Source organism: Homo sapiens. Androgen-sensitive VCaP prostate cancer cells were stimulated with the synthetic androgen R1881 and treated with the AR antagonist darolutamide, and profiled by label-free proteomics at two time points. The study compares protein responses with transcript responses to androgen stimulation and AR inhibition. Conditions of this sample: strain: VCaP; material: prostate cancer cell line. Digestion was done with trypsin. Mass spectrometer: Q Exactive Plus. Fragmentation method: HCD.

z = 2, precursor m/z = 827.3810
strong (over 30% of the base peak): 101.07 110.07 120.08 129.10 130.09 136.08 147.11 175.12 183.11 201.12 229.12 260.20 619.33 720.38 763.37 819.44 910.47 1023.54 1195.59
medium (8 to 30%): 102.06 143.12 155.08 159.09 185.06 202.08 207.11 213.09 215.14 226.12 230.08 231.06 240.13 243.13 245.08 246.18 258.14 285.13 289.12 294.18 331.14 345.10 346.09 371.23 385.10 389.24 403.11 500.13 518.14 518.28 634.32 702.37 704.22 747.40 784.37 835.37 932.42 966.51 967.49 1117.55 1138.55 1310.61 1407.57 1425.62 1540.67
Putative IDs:
#1 IDN[Deamidated]DGDGFVTTEELK, probability 95%
Mods: deamidation on N3; Elemental formula: C70H108N16O30; Precursor mass error: +3.5 ppm; Bonds covered: 14 of 14; Residues whose order the peaks leave open: none
Fragment matches: 720.38: y(6)+; 129.10: y(1)-H2O+; 819.44: y(7)+; 120.08: imm F; 1023.54: y(9)+; 147.11: y(1)+; 201.12: a(2)+; 229.12: b(2)+; 619.33: y(5)+; 1195.59: y(11)+; 260.20: y(2)+; 130.09: y(1)-NH3+; 346.09: internal DN[Deamidated]D; 231.06: internal DN[Deamidated]; 1425.62: y(13)+; 518.28: y(4)+; 966.51: y(8)+; 389.24: y(3)+; 403.11: internal DN[Deamidated]DG; 371.23: y(3)-H2O+; 1138.55: y(10)+; 102.06: imm E; 1310.61: y(12)+; 215.14: internal EL-CO; 230.08: internal GDG; 243.13: internal EL; 345.10: internal DGDG; 702.37: y(6)-H2O+; 1540.67: y(14)+